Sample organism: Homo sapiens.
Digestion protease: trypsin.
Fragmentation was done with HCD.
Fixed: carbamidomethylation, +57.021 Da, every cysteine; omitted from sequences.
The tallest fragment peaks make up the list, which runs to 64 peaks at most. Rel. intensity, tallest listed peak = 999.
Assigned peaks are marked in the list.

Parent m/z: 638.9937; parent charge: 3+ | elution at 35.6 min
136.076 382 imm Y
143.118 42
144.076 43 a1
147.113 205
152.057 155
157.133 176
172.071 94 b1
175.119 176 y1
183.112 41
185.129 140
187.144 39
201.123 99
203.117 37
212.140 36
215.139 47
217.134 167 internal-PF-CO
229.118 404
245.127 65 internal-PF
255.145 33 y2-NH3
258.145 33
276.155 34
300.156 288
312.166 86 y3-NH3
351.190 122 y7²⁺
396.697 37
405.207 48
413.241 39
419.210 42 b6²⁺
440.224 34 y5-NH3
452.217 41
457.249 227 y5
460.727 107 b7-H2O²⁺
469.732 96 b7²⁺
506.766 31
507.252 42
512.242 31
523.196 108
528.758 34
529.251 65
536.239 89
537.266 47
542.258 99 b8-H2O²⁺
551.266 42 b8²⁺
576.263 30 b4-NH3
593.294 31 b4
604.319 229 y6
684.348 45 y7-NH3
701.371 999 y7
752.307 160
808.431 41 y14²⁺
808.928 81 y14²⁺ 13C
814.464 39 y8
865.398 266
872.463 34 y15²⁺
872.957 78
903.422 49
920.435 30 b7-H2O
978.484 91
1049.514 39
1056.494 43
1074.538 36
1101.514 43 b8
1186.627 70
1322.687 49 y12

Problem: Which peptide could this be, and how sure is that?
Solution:
#1 (carb)-QQHRPFTYLPFGAGPR (secure)

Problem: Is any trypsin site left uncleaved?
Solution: No missed cleavages.

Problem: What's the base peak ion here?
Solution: m/z: 701.371 | Ion: y7 | Description: the last 7 residues (PFGAGPR), charge 1+

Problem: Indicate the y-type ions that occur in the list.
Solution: y1, y5, y6, y7, y8, y12, y14 and y15.